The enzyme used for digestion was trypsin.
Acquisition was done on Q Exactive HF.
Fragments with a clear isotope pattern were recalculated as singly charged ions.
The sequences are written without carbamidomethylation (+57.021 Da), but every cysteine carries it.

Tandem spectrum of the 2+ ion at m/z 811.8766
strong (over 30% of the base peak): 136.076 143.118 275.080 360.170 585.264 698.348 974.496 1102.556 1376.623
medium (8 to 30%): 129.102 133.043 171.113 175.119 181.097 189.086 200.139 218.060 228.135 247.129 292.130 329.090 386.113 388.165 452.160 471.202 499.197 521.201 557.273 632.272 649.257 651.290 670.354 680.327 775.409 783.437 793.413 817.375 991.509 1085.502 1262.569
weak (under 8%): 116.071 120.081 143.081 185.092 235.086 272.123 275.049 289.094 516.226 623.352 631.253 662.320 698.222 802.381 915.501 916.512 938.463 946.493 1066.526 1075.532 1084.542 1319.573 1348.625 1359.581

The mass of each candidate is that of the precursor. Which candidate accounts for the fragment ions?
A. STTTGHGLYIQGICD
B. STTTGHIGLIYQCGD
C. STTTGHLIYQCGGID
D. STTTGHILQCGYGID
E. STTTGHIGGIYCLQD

The peptide is STTTGHLIYQCGGID (C). Matches among the b and y ions: 2 for A, 3 for B, 10 for C, 5 for D and 3 for E.

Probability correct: 99%
Fragment ions:
ion	m/z
b7	698.348
b13	1376.623
int(CGG)	275.080
b9	974.496
b10	1102.556
b6	585.264
int(GI-CO)	143.118
imm(Y)	136.076
int(CGGI)	388.165
y2	247.129
int(YQ)	292.130
a7	670.354
y5	521.201
int(GGI)	228.135
int(GI)	171.113
int(CG)	218.060
imm(C(cam))	133.043
b8-H2O	793.413
b2	189.086
b7-H2O	680.327
b11	1262.569
int(YQC)	452.160
y6	649.257
b12-H2O 2+	651.290
a9	946.493
b3-H2O	272.123
b13-NH3	1359.581
a13	1348.625
int(QC)	289.094
y6-H2O	631.253
b10-H2O	1084.542